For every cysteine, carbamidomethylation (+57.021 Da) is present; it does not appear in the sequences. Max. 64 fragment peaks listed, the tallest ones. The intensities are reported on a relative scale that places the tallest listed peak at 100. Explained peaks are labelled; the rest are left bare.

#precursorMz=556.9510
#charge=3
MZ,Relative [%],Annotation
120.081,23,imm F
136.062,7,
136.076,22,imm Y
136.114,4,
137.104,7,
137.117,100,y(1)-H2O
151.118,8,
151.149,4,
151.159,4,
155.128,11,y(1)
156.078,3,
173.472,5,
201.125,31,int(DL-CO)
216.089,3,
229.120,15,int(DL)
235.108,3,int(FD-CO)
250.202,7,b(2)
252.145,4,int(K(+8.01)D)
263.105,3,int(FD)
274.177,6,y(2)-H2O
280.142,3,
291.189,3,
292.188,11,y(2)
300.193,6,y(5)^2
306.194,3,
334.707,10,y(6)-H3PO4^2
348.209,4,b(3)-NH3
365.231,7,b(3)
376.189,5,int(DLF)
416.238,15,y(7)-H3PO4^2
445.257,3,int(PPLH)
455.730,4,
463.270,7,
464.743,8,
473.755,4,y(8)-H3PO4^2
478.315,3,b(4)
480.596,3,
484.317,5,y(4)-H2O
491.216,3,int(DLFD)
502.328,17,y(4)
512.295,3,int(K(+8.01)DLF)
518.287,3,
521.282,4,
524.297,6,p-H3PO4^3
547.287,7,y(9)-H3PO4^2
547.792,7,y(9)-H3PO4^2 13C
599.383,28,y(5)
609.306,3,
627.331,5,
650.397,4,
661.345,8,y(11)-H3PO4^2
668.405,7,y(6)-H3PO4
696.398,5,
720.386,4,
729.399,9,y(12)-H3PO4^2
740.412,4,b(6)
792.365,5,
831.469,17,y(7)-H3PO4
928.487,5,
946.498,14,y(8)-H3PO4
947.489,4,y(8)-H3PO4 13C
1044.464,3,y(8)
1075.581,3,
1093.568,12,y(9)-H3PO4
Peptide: LK(+8.01)DLFDYS(+79.97)PPLHK(+8.01) (99%)
Modified residues: a heavy SILAC label on K2, phosphorylation on S8 and a heavy SILAC label on K13
Elemental formula: C63[13C]12H114N13[15N]4O23P
Error: +1.0 ppm
Matched intensity: 79%
Backbone bonds with an ion: 9 of 12
Organism: Homo sapiens
Precursor neutral mass: 1667.831 Da

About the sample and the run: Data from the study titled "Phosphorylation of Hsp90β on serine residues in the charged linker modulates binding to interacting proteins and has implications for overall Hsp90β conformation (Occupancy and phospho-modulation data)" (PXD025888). The sample is from Homo sapiens. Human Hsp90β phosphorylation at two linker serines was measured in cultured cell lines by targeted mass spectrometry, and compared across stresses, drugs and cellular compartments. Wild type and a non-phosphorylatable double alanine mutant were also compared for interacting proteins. MS used: Orbitrap Fusion.